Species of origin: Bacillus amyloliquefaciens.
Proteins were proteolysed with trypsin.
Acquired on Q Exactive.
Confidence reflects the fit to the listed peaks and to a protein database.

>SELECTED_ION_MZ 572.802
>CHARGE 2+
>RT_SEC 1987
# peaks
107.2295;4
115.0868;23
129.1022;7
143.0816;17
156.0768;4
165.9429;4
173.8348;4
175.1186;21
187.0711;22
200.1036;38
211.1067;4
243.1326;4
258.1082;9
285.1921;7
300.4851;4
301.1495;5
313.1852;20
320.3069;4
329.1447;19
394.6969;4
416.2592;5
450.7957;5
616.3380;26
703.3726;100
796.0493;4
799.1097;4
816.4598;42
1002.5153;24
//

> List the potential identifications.
#1 AAGEISAEQLR 99%

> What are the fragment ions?
175.1186,y1
416.2592,y3
616.3380,y5
703.3726,y6
816.4598,y7
1002.5153,y9
143.0816,b2
200.1036,b3
329.1447,b4
115.0868,a2
301.1495,a4
187.0711,int(GE)
243.1326,int(EI)
258.1082,int(EQ)

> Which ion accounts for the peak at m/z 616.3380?
Assignment for m/z 616.3380: y5, i.e. the last 5 residues (AEQLR), charge 1+.

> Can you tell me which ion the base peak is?
The peak at m/z 703.3726 comes from y6, that is, the last 6 residues (SAEQLR), charge 1+.